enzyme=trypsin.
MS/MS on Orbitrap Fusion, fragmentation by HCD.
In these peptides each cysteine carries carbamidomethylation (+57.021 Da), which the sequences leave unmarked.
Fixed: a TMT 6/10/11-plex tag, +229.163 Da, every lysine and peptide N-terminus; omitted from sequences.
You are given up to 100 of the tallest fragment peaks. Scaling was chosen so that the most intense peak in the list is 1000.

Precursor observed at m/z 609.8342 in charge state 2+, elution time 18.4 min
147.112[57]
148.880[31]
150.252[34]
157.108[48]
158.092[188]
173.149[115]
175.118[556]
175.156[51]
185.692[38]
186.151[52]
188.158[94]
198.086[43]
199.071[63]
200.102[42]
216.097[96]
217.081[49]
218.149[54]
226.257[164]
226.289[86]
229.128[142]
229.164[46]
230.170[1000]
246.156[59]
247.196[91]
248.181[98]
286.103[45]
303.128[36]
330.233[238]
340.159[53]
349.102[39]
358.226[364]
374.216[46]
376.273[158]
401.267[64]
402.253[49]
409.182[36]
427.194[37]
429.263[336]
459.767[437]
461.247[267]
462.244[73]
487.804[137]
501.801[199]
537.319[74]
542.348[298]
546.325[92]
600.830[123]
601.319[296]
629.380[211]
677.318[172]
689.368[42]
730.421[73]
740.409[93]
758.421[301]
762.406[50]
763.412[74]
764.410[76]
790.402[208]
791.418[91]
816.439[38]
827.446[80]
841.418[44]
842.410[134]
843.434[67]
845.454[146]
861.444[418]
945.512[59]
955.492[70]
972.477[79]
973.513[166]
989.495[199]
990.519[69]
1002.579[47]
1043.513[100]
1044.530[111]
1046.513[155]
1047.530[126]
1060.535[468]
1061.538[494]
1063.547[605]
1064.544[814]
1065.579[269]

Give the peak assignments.
| m/z | ion |
|---|---|
| 175.118 | y(1) +R |
| 246.156 | y(2) +A |
| 374.216 | y(3) +Q |
| 461.247 | y(4) +S |
| 677.318 | y(6) +SE |
| 790.402 | y(7) +L |
| 861.444 | y(8) +A |
| 358.226 | b(1) +Q |
| 429.263 | b(2) +A |
| 542.348 | b(3) +L |
| 629.380 | b(4) +S |
| 758.421 | b(5) +E |
| 845.454 | b(6) +S |
| 973.513 | b(7) +Q |
| 157.108 | y(1)-H2O |
| 158.092 | y(1)-NH3 |
| 229.128 | y(2)-NH3 |
| 843.434 | y(8)-H2O |
| 740.409 | b(5)-H2O |
| 827.446 | b(6)-H2O |
| 955.492 | b(7)-H2O |
| 330.233 | a(1) |
| 401.267 | a(2) |
| 945.512 | a(7) |
| 600.830 | precursor-H2O(2+) |
| 601.319 | precursor-NH3(2+) |
| 230.170 | tag ion |

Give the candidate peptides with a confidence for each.
1) QALSESQAR [secure, 99%]

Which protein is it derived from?
Kinesin-like protein KIFC3 (KIFC3, Q9BVG8), residues 270 to 278.

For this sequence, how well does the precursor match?
Compared with the calculated m/z (609.8356), the error amounts to -2.3 ppm.

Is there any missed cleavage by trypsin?
None present.